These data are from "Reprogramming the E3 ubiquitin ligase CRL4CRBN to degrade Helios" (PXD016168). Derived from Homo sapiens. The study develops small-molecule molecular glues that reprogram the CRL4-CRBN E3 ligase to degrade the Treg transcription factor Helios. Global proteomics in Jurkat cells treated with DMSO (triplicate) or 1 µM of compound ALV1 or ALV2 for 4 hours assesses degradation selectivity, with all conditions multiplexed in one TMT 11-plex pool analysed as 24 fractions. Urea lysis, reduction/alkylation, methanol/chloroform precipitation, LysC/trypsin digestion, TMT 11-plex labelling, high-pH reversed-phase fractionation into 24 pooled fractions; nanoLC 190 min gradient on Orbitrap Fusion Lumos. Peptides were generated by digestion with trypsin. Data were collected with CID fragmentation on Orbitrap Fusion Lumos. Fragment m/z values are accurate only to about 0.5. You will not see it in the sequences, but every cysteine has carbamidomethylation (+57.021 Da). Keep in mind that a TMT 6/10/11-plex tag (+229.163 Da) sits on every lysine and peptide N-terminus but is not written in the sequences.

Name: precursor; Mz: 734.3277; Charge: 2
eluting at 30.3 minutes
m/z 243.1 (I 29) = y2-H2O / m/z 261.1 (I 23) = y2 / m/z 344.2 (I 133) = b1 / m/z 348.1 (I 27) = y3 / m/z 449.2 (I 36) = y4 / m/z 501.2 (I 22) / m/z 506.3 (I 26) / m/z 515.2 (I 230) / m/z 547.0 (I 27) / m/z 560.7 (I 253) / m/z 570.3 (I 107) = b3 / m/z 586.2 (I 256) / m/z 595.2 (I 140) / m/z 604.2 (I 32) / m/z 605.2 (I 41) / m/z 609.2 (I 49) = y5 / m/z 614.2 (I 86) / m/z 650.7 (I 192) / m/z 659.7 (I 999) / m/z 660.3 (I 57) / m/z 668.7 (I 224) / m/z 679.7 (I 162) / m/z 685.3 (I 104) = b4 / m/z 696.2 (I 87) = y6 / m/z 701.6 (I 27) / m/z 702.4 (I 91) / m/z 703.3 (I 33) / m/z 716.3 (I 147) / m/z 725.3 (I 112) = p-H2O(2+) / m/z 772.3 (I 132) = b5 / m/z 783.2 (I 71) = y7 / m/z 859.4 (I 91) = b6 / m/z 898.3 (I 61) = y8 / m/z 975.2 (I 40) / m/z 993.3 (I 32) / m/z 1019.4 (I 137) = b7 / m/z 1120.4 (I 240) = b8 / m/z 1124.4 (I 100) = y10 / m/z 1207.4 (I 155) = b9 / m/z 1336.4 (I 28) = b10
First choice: NPEDSSCTSEI
Match confidence: very high
Mods: only the fixed ones
Bond coverage: 9 of 10
Source protein: ADP-ribosyl cyclase/cyclic ADP-ribose hydrolase 1 (CD38, P28907)
Protein's organism: Homo sapiens